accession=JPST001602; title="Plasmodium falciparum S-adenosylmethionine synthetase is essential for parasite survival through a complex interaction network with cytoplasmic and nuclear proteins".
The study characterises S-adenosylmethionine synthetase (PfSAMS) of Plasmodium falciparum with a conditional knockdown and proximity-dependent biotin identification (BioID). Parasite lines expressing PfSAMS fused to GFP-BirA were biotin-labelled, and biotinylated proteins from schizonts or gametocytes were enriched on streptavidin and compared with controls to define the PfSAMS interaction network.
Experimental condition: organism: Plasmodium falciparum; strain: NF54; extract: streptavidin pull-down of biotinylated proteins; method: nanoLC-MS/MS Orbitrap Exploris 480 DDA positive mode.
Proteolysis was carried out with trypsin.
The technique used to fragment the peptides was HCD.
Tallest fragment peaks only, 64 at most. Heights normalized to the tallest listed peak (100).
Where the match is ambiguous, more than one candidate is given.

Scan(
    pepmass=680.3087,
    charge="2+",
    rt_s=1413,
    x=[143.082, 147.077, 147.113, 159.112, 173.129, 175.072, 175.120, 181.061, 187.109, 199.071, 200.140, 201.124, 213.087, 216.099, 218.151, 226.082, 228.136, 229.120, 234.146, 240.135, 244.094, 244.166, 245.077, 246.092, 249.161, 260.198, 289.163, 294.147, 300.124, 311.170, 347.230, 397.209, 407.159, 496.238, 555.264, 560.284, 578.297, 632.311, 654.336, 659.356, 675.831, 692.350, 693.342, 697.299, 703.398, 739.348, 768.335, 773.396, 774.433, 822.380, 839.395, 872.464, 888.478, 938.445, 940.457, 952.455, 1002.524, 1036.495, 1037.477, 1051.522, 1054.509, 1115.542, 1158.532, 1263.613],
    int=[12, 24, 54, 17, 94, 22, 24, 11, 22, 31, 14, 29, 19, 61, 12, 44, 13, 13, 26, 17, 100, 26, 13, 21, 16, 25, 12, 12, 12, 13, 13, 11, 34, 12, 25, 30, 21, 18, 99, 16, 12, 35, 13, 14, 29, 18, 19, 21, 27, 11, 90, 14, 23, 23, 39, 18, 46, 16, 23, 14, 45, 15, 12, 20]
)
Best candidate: SSMNTFNC(cam)ALSK (near certain)
Modified residues: carbamidomethylation on C8; Monoisotopic mass: 1358.5959 Da; Precursor mass error: +5.1 ppm; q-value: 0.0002; Order taken from the database: T5-F6, C8-A9
Ions assigned: 147.113 -> y1, 1054.509 -> y9, 940.457 -> y8, 692.350 -> y6, 560.284 -> y5-H2O, 234.146 -> y2, 147.077 -> a2, 1037.477 -> y9-NH3, 175.072 -> b2, 578.297 -> y5, 1036.495 -> y9-H2O, 347.230 -> y3, 822.380 -> y7-NH3